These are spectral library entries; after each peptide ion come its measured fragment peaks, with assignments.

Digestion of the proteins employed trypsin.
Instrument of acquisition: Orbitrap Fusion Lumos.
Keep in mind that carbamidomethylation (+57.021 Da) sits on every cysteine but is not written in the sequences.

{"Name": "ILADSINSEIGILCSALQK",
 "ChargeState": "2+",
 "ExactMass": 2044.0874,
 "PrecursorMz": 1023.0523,
 "peaks": [[129.1017, 4, "y1-18"], [130.0861, 5, "y1-17"], [147.1126, 10, "y1"], [157.1331, 4, "LA-28 internal"], [173.1281, 9, "SI-28 internal"], [175.1181, 4], [183.1123, 5, "SI-18 internal"], [185.1279, 10, "LA internal"], [187.0710, 9, "AD internal"], [199.1802, 66, "a2"], [201.1227, 7, "SI internal"], [202.0821, 7, "NS internal"], [203.0649, 8, "DS internal"], [227.1390, 3], [227.1481, 4], [227.1749, 58, "b2"], [228.1358, 5, "IN internal"], [239.1490, 4], [240.1334, 5], [241.1914, 3], [242.1503, 7, "LQ internal"], [256.0924, 11, "ADS-18 internal"], [257.1598, 12, "y2-18"], [258.1077, 15], [258.1397, 16], [267.2433, 7], [274.1004, 17, "ADS internal"], [275.1711, 14, "y2"], [296.1965, 13], [298.1373, 15], [300.1566, 18, "LAD internal"], [313.1145, 6, "NSE-18 internal"], [319.1071, 12, "CSA internal"], [331.1252, 9, "NSE internal"], [341.1816, 12], [353.2193, 6], [359.1895, 6], [367.2331, 8], [369.1764, 41], [387.1878, 31, "LADS internal"], [388.2560, 24, "y3"], [395.2270, 5, "b4-18"], [399.1854, 6], [413.2388, 15, "b4"], [414.1824, 6], [432.1919, 10, "LCSA internal"], [444.2129, 7], [454.2669, 11], [455.2517, 6], [459.2914, 16, "y4"], [472.2763, 14, "a5"], [482.2565, 25, "b5-18"], [484.2043, 6], [500.2699, 25, "b5"], [501.2263, 6], [513.2297, 5], [517.2866, 4], [545.2773, 6], [546.3271, 32, "y5"], [550.3165, 5], [560.2454, 6], [567.3452, 5], [574.3000, 6], [584.2800, 5], [585.3638, 6, "a6"], [595.3461, 9, "b6-18"], [597.2986, 8], [602.2980, 11], [613.3489, 4, "b6"], [614.3143, 16], [636.3729, 4], [659.3727, 4], [673.3251, 5], [687.3801, 5], [688.3696, 4], [689.3190, 4, "y6-17"], [700.2878, 4], [706.3552, 50, "y6"], [710.3738, 6, "b7-17"], [715.3839, 14], [727.3940, 6, "b7"], [796.4098, 5, "b8-18"], [813.3672, 4], [819.4360, 72, "y7"], [844.4227, 4], [871.5238, 4], [893.4907, 4], [913.4531, 4], [932.5269, 7, "y8"], [989.5424, 100, "y9"], [1000.5530, 7], [1099.6373, 9], [1102.6285, 53, "y10"], [1230.6494, 6], [1231.6675, 19, "y11"], [1318.7118, 16, "y12"], [1415.7213, 18, "y13-17"], [1432.7478, 36, "y13"], [1446.7521, 8], [1561.7742, 7]]}
Reliability: very strong

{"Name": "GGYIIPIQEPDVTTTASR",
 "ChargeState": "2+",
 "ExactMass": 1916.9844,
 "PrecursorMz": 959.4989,
 "peaks": [[101.0704, 1, "immonium Q"], [120.0802, 2], [129.1015, 1], [136.0755, 25, "immonium Y"], [169.0966, 1], [175.1186, 3, "y1"], [178.1880, 1], [183.1126, 1], [183.1489, 9, "IP-28 internal"], [199.1799, 2], [211.1430, 4, "IP internal"], [213.0865, 1, "PD internal"], [228.1335, 3], [233.0933, 2], [240.0978, 1, "QE-18 internal"], [242.1496, 1, "IQ internal"], [246.1808, 1], [249.1600, 3, "YI-28 internal"], [250.1172, 1, "a3"], [258.1081, 3, "QE internal"], [261.0903, 1], [277.1552, 1, "YI internal"], [278.1129, 47, "b3"], [312.1538, 1, "PDV internal"], [330.1615, 1], [333.1885, 2, "y3"], [339.2018, 8, "PIQ internal"], [341.2173, 1], [346.1746, 5], [353.1800, 1], [356.1594, 1], [363.2020, 27, "a4"], [372.1849, 1], [372.2304, 1], [391.1981, 24, "b4"], [431.2664, 2], [434.2365, 2, "y4"], [443.2514, 2], [459.2583, 4], [468.2450, 7, "PIQE internal"], [474.2384, 1, "y9(2+)"], [476.2882, 5], [487.2217, 4], [489.2019, 2], [504.2576, 1], [535.2825, 2, "y5"], [602.2925, 2], [615.2794, 3], [616.2970, 1], [636.3305, 3, "y6"], [714.3482, 2], [715.3677, 1], [735.3975, 20, "y7"], [850.4371, 1], [903.4666, 1], [929.4660, 1, "y9-18"], [930.4441, 3, "y9-17"], [942.5253, 1], [947.4761, 45, "y9"], [1058.5150, 1, "y10-18"], [1076.5198, 11, "y10"], [1186.5626, 4, "y11-18"], [1187.5483, 5, "y11-17"], [1204.5725, 13, "y11"], [1317.6603, 4, "y12"], [1370.6810, 5], [1396.6973, 5, "y13-18"], [1398.6836, 2], [1414.7130, 100, "y13"], [1527.7954, 5, "y14"]]}
Reliability: very strong

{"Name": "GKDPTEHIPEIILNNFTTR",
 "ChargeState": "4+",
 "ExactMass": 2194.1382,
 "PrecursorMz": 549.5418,
 "peaks": [[110.0709, 4, "immonium H"], [120.0806, 25, "immonium F"], [129.1020, 11], [133.0859, 2], [158.0922, 2, "y1-17"], [175.1190, 9, "y1"], [178.2130, 4], [186.1235, 9, "b2"], [197.1634, 2], [199.1071, 4, "PT internal"], [199.1800, 3, "II-28 internal"], [212.0662, 2], [223.1562, 1, "HI-28 internal"], [227.1022, 18, "PE internal"], [227.1740, 2, "II internal"], [228.1336, 4, "LN internal"], [229.0926, 4, "NN internal"], [244.1287, 3, "KD internal"], [251.1497, 3, "HI internal"], [259.1394, 2, "y2-17"], [276.1653, 10, "y2"], [283.1402, 2, "b3-18"], [301.1494, 13, "b3"], [312.1907, 3], [325.1507, 2], [333.1874, 2], [340.1860, 17, "IPE internal"], [342.1772, 2, "LNN internal"], [347.1350, 1], [359.2049, 2, "y3-18"], [360.1834, 2, "y3-17"], [369.1806, 3], [377.2132, 50, "y3"], [404.1536, 2], [414.2337, 2], [425.2742, 2], [425.7230, 3], [430.1699, 2], [436.2305, 4], [453.2720, 4, "IPEI internal"], [465.2063, 3, "PTEH internal"], [475.1936, 2], [488.2475, 3, "b9(2+)"], [506.2725, 2, "y4-18"], [521.2324, 2], [521.3138, 4], [524.2826, 29, "y4"], [534.2710, 2], [566.3529, 1, "PEIIL internal"], [578.2917, 13, "PTEHI internal"], [580.2336, 2], [604.2714, 7], [621.3004, 8, "y5-17"], [628.2849, 2], [631.2839, 1], [638.3245, 31, "y5"], [656.8469, 2, "b12-18(2+)"], [693.3193, 10], [714.3727, 1], [717.3301, 2], [718.3129, 12], [722.3903, 4, "b13(2+)"], [735.3384, 30, "y6-17"], [752.3668, 42, "y6"], [763.3331, 8], [765.3494, 22, "b7"], [779.4212, 3, "b14(2+)"], [779.9076, 2], [804.3843, 7], [831.3995, 20], [836.4358, 2, "b15(2+)"], [847.5084, 2], [848.4234, 23, "y7-17"], [860.4279, 3, "b8-18"], [865.4477, 17, "y7"], [876.4171, 2], [878.4327, 45, "b8"], [889.4811, 1], [917.4697, 6], [919.4169, 6], [944.4744, 3], [946.4921, 5], [961.5043, 2, "y8-17"], [964.5030, 1], [991.5176, 3], [1030.5431, 2], [1032.4910, 6], [1076.5428, 5], [1086.5190, 4, "b10-18"], [1104.5289, 61, "b10"], [1104.5381, 10], [1106.5171, 2], [1172.5826, 3], [1189.6165, 36, "a11"], [1199.6079, 5, "b11-18"], [1217.6133, 100, "b11"], [1219.6172, 3], [1302.7003, 9, "a12"], [1330.6964, 39, "b12"], [1331.6797, 1]]}
Reliability: very strong

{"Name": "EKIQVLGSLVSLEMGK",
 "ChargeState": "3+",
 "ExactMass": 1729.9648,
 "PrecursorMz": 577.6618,
 "peaks": [[129.1021, 10, "y1-18"], [130.0859, 2, "y1-17"], [147.1127, 5, "y1"], [159.1121, 2], [173.1281, 11, "SL-28 internal"], [178.2124, 2], [185.1641, 5, "VL-28 internal"], [186.1226, 3, "y2-18"], [187.1074, 3, "y2-17"], [200.1392, 2, "QV-28 internal"], [201.1230, 9, "SL internal"], [204.1130, 1], [204.1339, 17, "y2"], [212.1031, 4], [212.1389, 2], [213.1591, 2, "VL internal"], [215.1393, 2, "LE-28 internal"], [228.1333, 3, "QV internal"], [240.1338, 12, "b2-18"], [242.1486, 5, "IQ internal"], [243.1328, 3, "LE internal"], [256.1435, 2], [258.1438, 5, "b2"], [268.1647, 2], [282.1808, 3], [284.1395, 5], [294.1804, 6], [327.1670, 1], [330.1647, 13, "SLE internal"], [335.1735, 32, "y3"], [339.2029, 3], [341.2184, 7, "IQV internal"], [351.1657, 1], [353.2167, 5, "b3-18"], [357.2129, 3, "VLGS internal"], [371.2276, 5, "b3"], [398.2394, 2, "QVLG internal"], [410.2378, 1], [428.2503, 2, "b8(2+)"], [429.2354, 3, "VSLE internal"], [431.2056, 2], [446.2040, 11, "y4-18"], [452.7815, 2], [453.2849, 3], [461.2067, 2, "SLEM internal"], [464.2148, 21, "y4"], [480.2596, 2], [481.2708, 6, "b4-18"], [484.2724, 2], [497.3057, 2], [499.2866, 4, "b4"], [511.3221, 1], [529.3307, 3], [535.3209, 1], [552.3492, 1], [562.3400, 2], [563.3176, 2], [567.3514, 1], [570.3608, 3, "a5"], [580.3443, 11, "b5-18"], [581.3358, 6], [598.3540, 12, "b5"], [610.3624, 4], [628.3641, 1], [646.3306, 4], [649.3884, 1], [655.3812, 2], [664.3316, 100, "y6"], [665.4498, 2], [667.3954, 1], [693.4291, 5, "b6-18"], [694.4207, 2], [706.4048, 1], [711.4333, 4, "b6"], [724.3978, 3], [742.4086, 2], [745.3940, 3, "y7-18"], [750.4445, 4, "b7-18"], [754.4460, 1], [763.4005, 63, "y7"], [768.4608, 3, "b7"], [779.4969, 1], [809.4936, 1], [819.4742, 6], [820.4659, 4], [829.4752, 2], [837.4810, 27, "b8-18"], [855.4940, 17, "b8"], [867.5151, 1], [876.4853, 8, "y8"], [922.5688, 6], [932.5453, 6], [940.5757, 4, "a9"], [942.5602, 3], [950.5679, 12, "b9-18"], [963.5165, 2, "y9"], [968.5733, 13, "b9"], [1002.5261, 3, "y10-18"], [1020.5352, 19, "y10"], [1056.5992, 1]]}
Reliability: very strong

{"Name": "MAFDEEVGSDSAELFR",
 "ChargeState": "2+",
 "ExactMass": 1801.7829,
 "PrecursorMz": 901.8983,
 "peaks": [[104.0527, 4, "immonium M"], [120.0806, 20, "immonium F"], [130.0683, 4], [133.0427, 1], [158.0919, 1, "y1-17"], [175.0900, 15, "a2"], [175.1183, 14, "y1"], [183.1489, 23], [191.1174, 3, "AF-28 internal"], [203.0845, 18, "b2"], [211.1438, 21], [217.0810, 2, "DE-28 internal"], [219.1125, 2, "AF internal"], [235.1069, 3, "FD-28 internal"], [241.0818, 2, "EE-18 internal"], [245.0758, 8, "DE internal"], [246.1258, 3], [259.0896, 6, "EE internal"], [263.1024, 13, "FD internal"], [274.1219, 6], [287.1097, 3], [305.1633, 2, "y2-17"], [322.1875, 5, "y2"], [324.2273, 5], [334.1389, 7, "AFD internal"], [340.1502, 1, "EEV-18 internal"], [350.1534, 5, "b3"], [356.1081, 3, "DEE-18 internal"], [358.1577, 2, "EEV internal"], [371.1718, 3], [374.1181, 14, "DEE internal"], [387.2046, 2], [392.1448, 8, "FDE internal"], [393.2486, 4], [418.1621, 2], [435.2704, 11, "y3"], [445.1567, 2], [447.1573, 3], [455.2612, 5], [463.1798, 3, "AFDE internal"], [465.1804, 6, "b4"], [472.2870, 14], [473.1890, 3, "DEEV internal"], [484.2586, 6], [501.1986, 2], [503.1804, 1], [521.1896, 7, "FDEE internal"], [543.3246, 6], [547.2002, 4], [549.2008, 2], [558.1984, 1], [564.3129, 3, "y4"], [576.2026, 3], [592.2242, 4], [594.2206, 2, "b5"], [630.2411, 2], [635.3505, 4, "y5"], [646.2718, 1], [647.2686, 1], [660.2842, 1], [690.3950, 3], [704.3732, 1, "y6-18"], [722.3821, 33, "y6"], [723.2625, 2, "b6"], [801.4291, 2], [818.4503, 13], [837.4096, 9, "y7"], [924.4408, 14, "y8"], [933.4769, 4], [963.4467, 8, "y9-18"], [981.4613, 100, "y9"], [1047.5178, 7], [1062.5153, 2, "y10-18"], [1080.5295, 47, "y10"], [1189.5275, 2], [1191.5525, 6, "y11-18"], [1207.5510, 21], [1209.5712, 25, "y11"], [1302.6027, 2], [1320.6235, 16], [1338.6145, 16, "y12"], [1436.6226, 2, "y13-17"], [1453.6445, 13, "y13"], [1455.6620, 2], [1463.6481, 2], [1480.6599, 17], [1593.7473, 10], [1600.7107, 5, "y14"]]}
Reliability: very strong

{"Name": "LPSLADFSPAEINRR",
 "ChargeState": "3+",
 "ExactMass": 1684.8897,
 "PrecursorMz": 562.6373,
 "peaks": [[110.0709, 1], [120.0807, 21, "immonium F"], [155.1174, 1], [157.0968, 4, "PS-28 internal"], [167.0809, 3, "PS-18 internal"], [171.0759, 1], [173.1285, 3, "SL-28 internal"], [175.1184, 2, "y1"], [183.1489, 4, "a2"], [185.0919, 6, "PS internal"], [201.1234, 2, "SL internal"], [211.1439, 3, "b2"], [229.1162, 1], [231.1127, 1], [233.1647, 3], [234.1238, 2], [251.1496, 4], [261.1590, 2], [280.1649, 5, "b3-18"], [283.1392, 2], [286.1031, 1], [298.1757, 5, "b3"], [317.6685, 1], [346.1373, 1], [369.2130, 1, "PSLA internal"], [376.1860, 3], [411.1623, 2], [431.1995, 1], [466.2404, 8], [484.2405, 1, "PSLAD internal"], [558.3459, 1, "y4"], [594.2954, 1, "y10-17(2+)"], [616.3150, 1], [634.3268, 7], [720.3790, 2], [730.3653, 3], [731.3519, 1], [748.3715, 25], [787.9178, 3], [832.4072, 1], [838.4511, 8, "y7-17"], [850.4222, 2], [855.4777, 6, "y7"], [878.4174, 3], [895.4424, 13], [925.4815, 2, "y8-17"], [942.5092, 5, "y8"], [1089.5779, 41, "y9"], [1204.6058, 20, "y10"], [1275.6409, 48, "y11"], [1388.7262, 38, "y12"], [1457.7476, 8, "y13-18"], [1467.7236, 2], [1475.7579, 100, "y13"], [1485.7491, 5], [1554.8015, 3, "y14-18"], [1572.8107, 48, "y14"], [1686.9119, 3]]}
Reliability: very strong